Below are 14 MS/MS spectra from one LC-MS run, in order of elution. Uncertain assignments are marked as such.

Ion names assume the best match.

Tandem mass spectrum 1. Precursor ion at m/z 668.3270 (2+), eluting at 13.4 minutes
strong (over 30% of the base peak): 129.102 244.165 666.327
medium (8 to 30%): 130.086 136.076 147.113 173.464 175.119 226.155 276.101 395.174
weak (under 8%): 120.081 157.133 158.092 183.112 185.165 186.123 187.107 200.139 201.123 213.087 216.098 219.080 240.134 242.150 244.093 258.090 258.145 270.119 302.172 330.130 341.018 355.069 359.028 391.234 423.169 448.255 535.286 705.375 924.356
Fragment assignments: 147.113 (y(1)), 924.356 (y(8)), 200.139 (b(2)), 129.102 (y(1)-H2O), 130.086 (y(1)-NH3), 183.112 (b(2)-NH3)
Top candidate: KALVEVDGDM(+15.99)DK
Match confidence: 0.90
Lower-ranked matches: none
Modifications: oxidation on M10; Calculated mass: 1334.6388 Da; Neutral mass: 1334.639 Da

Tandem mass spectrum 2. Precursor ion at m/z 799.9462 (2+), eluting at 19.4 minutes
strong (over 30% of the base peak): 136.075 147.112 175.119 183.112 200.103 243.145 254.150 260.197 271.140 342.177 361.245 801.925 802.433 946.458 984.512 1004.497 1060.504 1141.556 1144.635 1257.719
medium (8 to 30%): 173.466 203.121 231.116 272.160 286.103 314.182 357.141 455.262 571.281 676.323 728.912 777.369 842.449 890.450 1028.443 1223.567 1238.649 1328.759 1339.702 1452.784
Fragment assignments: 147.112 (y(1)), 260.197 (y(2)), 361.245 (y(3)), 1144.635 (y(11)), 1257.719 (y(12)), 1328.759 (y(13)), 728.912 (y(15) 2+), 200.103 (b(3)), 271.140 (b(4)), 342.177 (b(5)), 455.262 (b(6)), 842.449 (b(10)), 1238.649 (b(14)), 1339.702 (b(15)), 1452.784 (b(16)), 243.145 (a(4)), 314.182 (a(5))
Top candidate: AAGAAIGSSRPVAETLK
Match confidence: 0.99
Lower-ranked matches: none
Modifications: none; Calculated mass: 1597.8788 Da; Neutral mass: 1597.878 Da

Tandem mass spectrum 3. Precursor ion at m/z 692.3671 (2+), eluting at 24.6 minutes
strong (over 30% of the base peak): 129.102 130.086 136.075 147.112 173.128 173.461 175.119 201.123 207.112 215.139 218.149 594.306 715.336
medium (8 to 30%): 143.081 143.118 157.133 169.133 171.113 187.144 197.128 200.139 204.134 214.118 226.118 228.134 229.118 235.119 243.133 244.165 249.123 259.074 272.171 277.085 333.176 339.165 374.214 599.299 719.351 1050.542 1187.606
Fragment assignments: 147.112 (y(1)), 218.149 (y(2)), 333.176 (y(3)), 1050.542 (y(10)), 1187.606 (y(11)), 594.306 (y(11) 2+), 197.128 (b(2)), 129.102 (y(1)-H2O), 130.086 (y(1)-NH3), 200.139 (y(2)-H2O), 201.123 (y(2)-NH3), 169.133 (a(2)), 136.075 (Imm-Y)
Top candidate: VPHGEYGIVVDAK
Match confidence: 0.90
Lower-ranked matches: none
Modifications: none; Calculated mass: 1382.7194 Da; Neutral mass: 1382.720 Da

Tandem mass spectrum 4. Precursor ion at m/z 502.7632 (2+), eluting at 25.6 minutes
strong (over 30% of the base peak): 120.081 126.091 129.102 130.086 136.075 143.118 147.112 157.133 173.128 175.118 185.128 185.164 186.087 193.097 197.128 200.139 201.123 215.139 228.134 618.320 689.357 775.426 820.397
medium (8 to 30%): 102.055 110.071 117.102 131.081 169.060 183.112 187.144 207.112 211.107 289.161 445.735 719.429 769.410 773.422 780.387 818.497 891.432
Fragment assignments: 175.118 (y(1)), 289.161 (y(3)), 618.320 (y(6)), 689.357 (y(7)), 820.397 (y(8)), 891.432 (y(9)), 185.128 (b(2)), 157.133 (a(2))
Top candidate: IAMATLDGGR
Match confidence: 0.99
Lower-ranked matches: none
Modifications: none; Calculated mass: 1003.5121 Da; Neutral mass: 1003.512 Da

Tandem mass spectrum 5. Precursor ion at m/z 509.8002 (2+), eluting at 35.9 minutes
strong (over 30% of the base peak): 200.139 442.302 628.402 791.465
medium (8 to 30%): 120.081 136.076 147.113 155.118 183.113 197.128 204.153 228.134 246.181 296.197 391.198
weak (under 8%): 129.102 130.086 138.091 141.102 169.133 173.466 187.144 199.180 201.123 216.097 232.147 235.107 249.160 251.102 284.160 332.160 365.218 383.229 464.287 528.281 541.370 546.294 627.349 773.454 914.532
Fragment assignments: 147.113 (y(1)), 246.181 (y(2)), 442.302 (y(4)), 541.370 (y(5)), 628.402 (y(6)), 791.465 (y(7)), 228.134 (b(2)), 391.198 (b(3)), 129.102 (y(1)-H2O), 130.086 (y(1)-NH3), 773.454 (y(7)-H2O), 200.139 (a(2)), 169.133 (VP-CO internal), 197.128 (VP internal), 251.102 (YS internal), 284.160 (SVP internal), 296.197 (VPV internal), 383.229 (SVPV internal), 136.076 (Imm-Y)
Top candidate: NLYSVPVVK
Match confidence: 0.99
Lower-ranked matches: none
Modifications: none; Calculated mass: 1017.5859 Da; Neutral mass: 1017.586 Da

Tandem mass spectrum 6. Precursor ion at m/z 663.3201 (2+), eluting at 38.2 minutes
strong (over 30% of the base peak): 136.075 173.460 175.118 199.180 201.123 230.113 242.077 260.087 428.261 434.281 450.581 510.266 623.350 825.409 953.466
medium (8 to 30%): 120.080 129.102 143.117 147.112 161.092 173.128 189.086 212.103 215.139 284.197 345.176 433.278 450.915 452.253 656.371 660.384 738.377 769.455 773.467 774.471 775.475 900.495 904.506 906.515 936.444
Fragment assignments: 175.118 (y(1)), 510.266 (y(4)), 623.350 (y(5)), 738.377 (y(6)), 825.409 (y(7)), 953.466 (y(8)), 260.087 (b(3)), 936.444 (y(8)-NH3), 242.077 (b(3)-H2O), 120.080 (Imm-F)
Top candidate: GSDLQSDITFSR
Match confidence: 0.99
Lower-ranked matches: none
Modifications: none; Calculated mass: 1324.6259 Da; Neutral mass: 1324.626 Da

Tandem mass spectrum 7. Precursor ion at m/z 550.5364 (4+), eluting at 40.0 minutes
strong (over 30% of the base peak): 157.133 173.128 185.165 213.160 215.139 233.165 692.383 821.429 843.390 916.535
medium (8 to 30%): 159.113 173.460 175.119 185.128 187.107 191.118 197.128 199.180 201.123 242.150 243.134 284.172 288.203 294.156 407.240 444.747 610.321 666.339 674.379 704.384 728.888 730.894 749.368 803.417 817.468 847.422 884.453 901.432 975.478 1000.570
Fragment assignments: 284.172 (y(2)), 692.383 (y(6)), 821.429 (y(7)), 847.422 (y(14) 2+), 213.160 (b(2)), 674.379 (y(6)-H2O), 803.417 (y(7)-H2O), 185.165 (a(2)), 294.156 (VGH internal), 407.240 (VGHI internal)
Top candidate: LVVGHILEC(+57.02)EDIEGTHLHK
Match confidence: 0.45
Lower-ranked matches: IVVGHILEC(+57.02)EDIEGTHLHK (0.45)
Neutral mass: 2198.116 Da

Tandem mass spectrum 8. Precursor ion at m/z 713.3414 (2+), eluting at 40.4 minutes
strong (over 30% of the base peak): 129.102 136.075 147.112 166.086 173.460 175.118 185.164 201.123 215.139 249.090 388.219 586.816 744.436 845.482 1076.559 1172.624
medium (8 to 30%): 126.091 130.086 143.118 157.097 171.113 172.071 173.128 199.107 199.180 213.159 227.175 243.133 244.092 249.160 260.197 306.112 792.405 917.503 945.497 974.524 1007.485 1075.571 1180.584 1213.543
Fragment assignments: 147.112 (y(1)), 260.197 (y(2)), 1007.485 (y(9)), 249.090 (b(2)), 306.112 (b(3)), 129.102 (y(1)-H2O), 130.086 (y(1)-NH3)
Top candidate: M(+15.99)TGLSELSTDDLK
Match confidence: 0.90
Lower-ranked matches: none
Modifications: oxidation on M1; Calculated mass: 1424.6705 Da; Neutral mass: 1424.668 Da

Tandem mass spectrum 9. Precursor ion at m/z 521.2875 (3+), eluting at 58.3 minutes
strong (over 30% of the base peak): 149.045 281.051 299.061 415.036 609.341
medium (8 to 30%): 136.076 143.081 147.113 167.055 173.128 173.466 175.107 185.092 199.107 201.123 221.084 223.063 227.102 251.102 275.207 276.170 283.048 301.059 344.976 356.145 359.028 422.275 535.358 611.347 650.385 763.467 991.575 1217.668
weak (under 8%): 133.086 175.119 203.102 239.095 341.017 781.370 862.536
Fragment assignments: 147.113 (y(1)), 275.207 (y(2)), 422.275 (y(3)), 535.358 (y(4)), 650.385 (y(5)), 763.467 (y(6)), 862.536 (y(7)), 991.575 (y(8)), 1217.668 (y(10)), 609.341 (y(10) 2+), 143.081 (b(2)), 781.370 (b(8)-H2O), 356.145 (PEE internal)
Top candidate: AATTPEEVIDIFKK
Match confidence: 0.99
Lower-ranked matches: none
Modifications: none; Calculated mass: 1560.8399 Da; Neutral mass: 1560.841 Da

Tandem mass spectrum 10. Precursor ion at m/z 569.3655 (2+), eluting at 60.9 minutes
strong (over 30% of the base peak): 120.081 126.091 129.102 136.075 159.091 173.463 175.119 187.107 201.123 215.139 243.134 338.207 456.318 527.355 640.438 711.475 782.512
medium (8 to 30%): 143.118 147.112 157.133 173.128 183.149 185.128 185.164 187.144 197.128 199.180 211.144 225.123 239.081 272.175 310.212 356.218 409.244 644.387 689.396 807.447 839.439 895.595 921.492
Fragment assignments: 147.112 (y(1)), 456.318 (y(4)), 527.355 (y(5)), 640.438 (y(6)), 711.475 (y(7)), 782.512 (y(8)), 895.595 (y(9)), 243.134 (b(2)), 356.218 (b(3)), 129.102 (y(1)-H2O), 225.123 (b(2)-H2O), 338.207 (b(3)-H2O), 409.244 (b(4)-H2O), 215.139 (a(2)), 157.133 (IA-CO internal), 183.149 (PL-CO internal), 185.128 (IA internal), 211.144 (PL internal), 310.212 (PLV internal)
Top candidate: ELIAAIAPLVK
Match confidence: 0.99
Lower-ranked matches: none
Modifications: none; Calculated mass: 1136.7169 Da; Neutral mass: 1136.716 Da

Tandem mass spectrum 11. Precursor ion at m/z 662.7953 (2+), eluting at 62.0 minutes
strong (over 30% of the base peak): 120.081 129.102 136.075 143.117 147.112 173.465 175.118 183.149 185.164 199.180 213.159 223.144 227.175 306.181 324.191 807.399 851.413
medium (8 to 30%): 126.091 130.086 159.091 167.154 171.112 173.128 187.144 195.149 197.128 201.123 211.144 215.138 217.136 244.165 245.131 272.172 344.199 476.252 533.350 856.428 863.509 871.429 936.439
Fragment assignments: 175.118 (y(1)), 807.399 (y(7)), 936.439 (y(8)), 120.081 (Imm-F)
Top candidate: ADMAEAVEDAFR
Match confidence: 0.90
Lower-ranked matches: none
Modifications: none; Calculated mass: 1323.5765 Da; Neutral mass: 1323.576 Da

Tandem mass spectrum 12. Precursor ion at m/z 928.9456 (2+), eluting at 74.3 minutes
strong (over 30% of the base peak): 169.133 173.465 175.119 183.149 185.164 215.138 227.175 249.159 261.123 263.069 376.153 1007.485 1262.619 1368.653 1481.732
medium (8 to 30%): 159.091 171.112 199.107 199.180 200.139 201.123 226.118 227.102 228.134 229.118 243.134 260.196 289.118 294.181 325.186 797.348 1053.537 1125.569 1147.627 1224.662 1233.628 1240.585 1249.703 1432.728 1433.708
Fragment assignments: 175.119 (y(1)), 1125.569 (y(9)), 1240.585 (y(10)), 1368.653 (y(12)), 1481.732 (y(13)), 263.069 (b(2)), 376.153 (b(3))
Top candidate: M(+15.99)DILGADFYNAVDQIR
Match confidence: 0.90
Lower-ranked matches: none
Modifications: oxidation on M1; Calculated mass: 1855.8774 Da; Neutral mass: 1855.877 Da

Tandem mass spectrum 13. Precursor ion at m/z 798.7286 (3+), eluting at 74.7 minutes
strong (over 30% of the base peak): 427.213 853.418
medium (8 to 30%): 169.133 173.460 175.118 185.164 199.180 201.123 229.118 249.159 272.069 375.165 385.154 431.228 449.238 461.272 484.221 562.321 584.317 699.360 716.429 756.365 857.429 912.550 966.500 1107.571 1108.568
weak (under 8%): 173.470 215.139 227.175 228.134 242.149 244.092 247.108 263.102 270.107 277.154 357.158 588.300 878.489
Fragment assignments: 716.429 (y(7)), 912.550 (y(9)), 699.360 (y(14) 2+), 229.118 (b(2)), 201.123 (a(2))
Top candidate: DLLSEYEFPGDDTPVIQGSALK
Match confidence: 0.60
Lower-ranked matches: none
Neutral mass: 2393.164 Da

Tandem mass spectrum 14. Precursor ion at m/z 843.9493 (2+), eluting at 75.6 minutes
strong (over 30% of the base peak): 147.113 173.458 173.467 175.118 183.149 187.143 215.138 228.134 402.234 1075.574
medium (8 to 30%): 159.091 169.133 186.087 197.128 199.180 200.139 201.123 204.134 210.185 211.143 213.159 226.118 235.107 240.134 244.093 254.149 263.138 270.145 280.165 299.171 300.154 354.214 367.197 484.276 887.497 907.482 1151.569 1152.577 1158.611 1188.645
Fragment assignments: 147.113 (y(1)), 402.234 (y(4)), 887.497 (y(8)), 1158.611 (y(11)), 299.171 (b(4)), 200.139 (y(2)-H2O), 201.123 (y(2)-NH3)
Top candidate: AGLGMVDGVLQMIPSAK
Match confidence: 0.90
Lower-ranked matches: none
Modifications: none; Calculated mass: 1685.8844 Da; Neutral mass: 1685.884 Da

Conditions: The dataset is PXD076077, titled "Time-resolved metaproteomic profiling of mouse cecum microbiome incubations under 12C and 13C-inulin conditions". The enzyme used for digestion was trypsin. Mass spectrometer: Orbitrap Fusion. Fragmentation method: HCD.